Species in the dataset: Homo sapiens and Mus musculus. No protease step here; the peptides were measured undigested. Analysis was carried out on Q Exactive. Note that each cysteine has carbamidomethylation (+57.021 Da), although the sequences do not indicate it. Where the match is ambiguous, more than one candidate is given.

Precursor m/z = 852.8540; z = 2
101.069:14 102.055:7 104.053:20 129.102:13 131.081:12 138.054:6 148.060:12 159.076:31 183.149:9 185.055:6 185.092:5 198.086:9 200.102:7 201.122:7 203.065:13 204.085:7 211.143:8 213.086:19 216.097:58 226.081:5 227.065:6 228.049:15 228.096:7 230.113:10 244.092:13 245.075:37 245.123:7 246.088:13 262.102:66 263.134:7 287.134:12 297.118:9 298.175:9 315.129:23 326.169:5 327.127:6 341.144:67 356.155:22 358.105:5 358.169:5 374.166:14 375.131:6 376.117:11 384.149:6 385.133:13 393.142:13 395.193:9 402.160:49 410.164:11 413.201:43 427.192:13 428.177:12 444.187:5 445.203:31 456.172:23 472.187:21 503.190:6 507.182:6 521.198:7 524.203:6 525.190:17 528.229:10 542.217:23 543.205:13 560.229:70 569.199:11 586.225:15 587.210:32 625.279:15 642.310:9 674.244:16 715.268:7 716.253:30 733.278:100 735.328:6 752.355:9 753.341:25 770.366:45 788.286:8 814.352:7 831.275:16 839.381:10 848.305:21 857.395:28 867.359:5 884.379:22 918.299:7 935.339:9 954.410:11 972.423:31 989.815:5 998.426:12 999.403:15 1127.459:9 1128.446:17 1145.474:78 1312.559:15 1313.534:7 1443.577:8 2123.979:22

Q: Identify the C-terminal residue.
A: E, glutamate.

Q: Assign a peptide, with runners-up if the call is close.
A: SASQADPLSDPDQMNE
Chance of being right: 0.99

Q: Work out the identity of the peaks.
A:
m/z 148.060: y1+
m/z 262.102: y2+
m/z 393.142: y3+
m/z 521.198: y4+
m/z 733.278: y6+
m/z 848.305: y7+
m/z 935.339: y8+
m/z 1145.474: y10+
m/z 159.076: b2+
m/z 374.166: b4+
m/z 445.203: b5+
m/z 560.229: b6+
m/z 770.366: b8+
m/z 857.395: b9+
m/z 972.423: b10+
m/z 1312.559: b13+
m/z 244.092: y2-H2O+
m/z 245.075: y2-NH3+
m/z 375.131: y3-H2O+
m/z 376.117: y3-NH3+
m/z 503.190: y4-H2O+
m/z 715.268: y6-H2O+
m/z 716.253: y6-NH3+
m/z 831.275: y7-NH3+
m/z 1127.459: y10-H2O+
m/z 1128.446: y10-NH3+
m/z 1313.534: y12-H2O+
m/z 228.096: b3-H2O+
m/z 356.155: b4-H2O+
m/z 427.192: b5-H2O+
m/z 428.177: b5-NH3+
m/z 542.217: b6-H2O+
m/z 543.205: b6-NH3+
m/z 752.355: b8-H2O+
m/z 753.341: b8-NH3+
m/z 839.381: b9-H2O+
m/z 954.410: b10-H2O+
m/z 131.081: a2+
m/z 183.149: int(PL-CO)
m/z 185.055: int(SD-H2O)
m/z 185.092: int(DP-CO)
m/z 198.086: int(SQ-H2O)
m/z 200.102: int(QA)
m/z 201.122: int(LS)
m/z 203.065: int(SD)
m/z 211.143: int(PL)
m/z 213.086: int(DP)
m/z 216.097: int(SQ)
m/z 246.088: int(MN)
m/z 287.134: int(ASQ)
m/z 298.175: int(PLS)
m/z 315.129: int(QAD)
m/z 326.169: int(DPL)
m/z 341.144: int(PDQ)
m/z 358.169: int(ASQA)
m/z 402.160: int(SQAD)
m/z 413.201: int(DPLS)
m/z 456.172: int(DPDQ)
m/z 472.187: int(PDQM)
m/z 586.225: int(PDQMN)
m/z 625.279: int(PLSDPD)
m/z 101.069: immonium Q
m/z 102.055: immonium E
m/z 104.053: immonium M